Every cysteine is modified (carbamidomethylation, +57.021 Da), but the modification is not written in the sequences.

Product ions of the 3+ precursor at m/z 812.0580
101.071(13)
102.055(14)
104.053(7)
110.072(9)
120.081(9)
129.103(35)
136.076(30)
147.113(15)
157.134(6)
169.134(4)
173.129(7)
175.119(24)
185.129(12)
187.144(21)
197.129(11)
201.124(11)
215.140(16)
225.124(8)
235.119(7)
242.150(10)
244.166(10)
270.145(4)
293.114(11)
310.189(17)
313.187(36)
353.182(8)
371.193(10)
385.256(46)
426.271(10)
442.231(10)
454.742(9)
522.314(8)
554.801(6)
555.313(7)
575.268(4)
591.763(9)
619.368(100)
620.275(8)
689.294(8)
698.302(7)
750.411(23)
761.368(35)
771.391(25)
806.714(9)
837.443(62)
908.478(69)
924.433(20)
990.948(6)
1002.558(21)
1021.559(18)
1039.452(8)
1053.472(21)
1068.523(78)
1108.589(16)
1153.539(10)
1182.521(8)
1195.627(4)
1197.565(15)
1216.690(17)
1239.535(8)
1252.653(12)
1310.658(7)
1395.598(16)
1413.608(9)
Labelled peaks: [(102.055, "imm E"), (104.053, "imm M"), (110.072, "imm H"), (136.076, "imm Y"), (157.134, "internal LA-28"), (173.129, "internal SL-28"), (175.119, "y1"), (185.129, "internal LA"), (201.124, "internal SL"), (235.119, "internal PH"), (293.114, "internal YE"), (310.189, "y5^2+"), (385.256, "y3"), (454.742, "y8^2+"), (522.314, "y4"), (554.801, "y10^2+"), (575.268, "b5"), (591.763, "b10^2+"), (619.368, "y5"), (620.275, "b11^2+"), (698.302, "b13-18^2+"), (750.411, "y6"), (761.368, "b7"), (837.443, "y7"), (908.478, "y8"), (924.433, "b8"), (1021.559, "y9"), (1053.472, "b9"), (1108.589, "y10"), (1153.539, "y21^2+"), (1182.521, "b10"), (1195.627, "y11"), (1239.535, "b11"), (1252.653, "y12"), (1395.598, "b13-18"), (1413.608, "b13")]
Interpretation: KSEETSVYEEGSSLASMPHPLR
Posterior probability: 99%
Alternative assignments: none
Theoretical neutral mass: 2433.1482 Da
Backbone bonds with an ion: 16 of 21
Protein match: Protein Shroom4 (SHROOM4, Q9ULL8)
Position in protein: 1033-1054
Neutral mass: 2433.152 Da

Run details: Sample species: Homo sapiens. Sample conditions: material: bladder tissue; method: LC-MS/MS, Q Exactive HF. Proteolytic enzyme: trypsin. Precursor fragmentation: HCD.